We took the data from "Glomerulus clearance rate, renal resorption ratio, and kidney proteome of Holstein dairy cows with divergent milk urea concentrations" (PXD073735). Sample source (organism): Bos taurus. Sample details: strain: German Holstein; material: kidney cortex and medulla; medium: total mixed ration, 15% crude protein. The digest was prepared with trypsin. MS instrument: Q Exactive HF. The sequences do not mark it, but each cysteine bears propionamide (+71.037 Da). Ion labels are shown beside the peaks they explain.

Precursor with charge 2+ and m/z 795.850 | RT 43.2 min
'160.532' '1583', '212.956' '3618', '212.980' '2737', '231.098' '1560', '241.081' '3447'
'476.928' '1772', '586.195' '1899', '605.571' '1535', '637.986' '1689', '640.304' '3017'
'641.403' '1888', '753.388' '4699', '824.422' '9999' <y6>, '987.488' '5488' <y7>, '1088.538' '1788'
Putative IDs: {"DEMDLYKRMM[+15.9949]DK": 0.30, "DEMDLYKRM[+15.9949]MDK": 0.20, "DEM[+15.9949]DLYKRMMDK": 0.05}
Precursor neutral mass: 1589.685 Da